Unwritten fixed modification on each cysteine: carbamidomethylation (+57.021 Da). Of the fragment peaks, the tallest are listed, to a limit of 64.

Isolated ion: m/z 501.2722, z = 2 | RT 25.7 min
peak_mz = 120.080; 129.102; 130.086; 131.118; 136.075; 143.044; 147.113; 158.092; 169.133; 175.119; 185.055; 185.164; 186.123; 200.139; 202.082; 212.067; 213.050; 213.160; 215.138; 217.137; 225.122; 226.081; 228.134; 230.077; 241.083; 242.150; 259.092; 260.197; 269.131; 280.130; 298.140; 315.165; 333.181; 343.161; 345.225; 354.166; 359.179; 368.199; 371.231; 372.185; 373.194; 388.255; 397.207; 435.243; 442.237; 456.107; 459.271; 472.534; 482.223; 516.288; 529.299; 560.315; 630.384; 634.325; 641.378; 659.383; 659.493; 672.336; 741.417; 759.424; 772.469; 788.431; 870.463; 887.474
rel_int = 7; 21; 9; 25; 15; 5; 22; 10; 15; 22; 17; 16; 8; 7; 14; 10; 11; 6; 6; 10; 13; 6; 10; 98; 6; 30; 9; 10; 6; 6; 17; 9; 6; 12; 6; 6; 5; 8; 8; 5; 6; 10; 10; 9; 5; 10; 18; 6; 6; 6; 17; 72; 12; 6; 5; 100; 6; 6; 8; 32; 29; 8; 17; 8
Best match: DNIVTNGLR, probability 0.99
PTMs: none | Theoretical neutral mass: 1000.5302 Da | Share of listed intensity explained: 50% | Bonds covered: 6 of 8 | Stretches of unproven order: D1-N2, G7-L8
Matched peaks: y1 (175.119), y3 (345.225), y4 (459.271), y5 (560.315), y6 (659.383), y7 (772.469), b2 (230.077), b3 (343.161), y1-NH3 (158.092), y6-H2O (641.378), y8-NH3 2+ (435.243), b2-H2O (212.067), b2-NH3 (213.050), a2 (202.082), a3 (315.165), internal IV-CO (185.164), internal NI-CO (200.139), internal IV (213.160), internal NI (228.134), internal VTNG (372.185)

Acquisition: The digest was prepared with trypsin. Fragmentation was carried out by HCD, with Q Exactive HF as the instrument.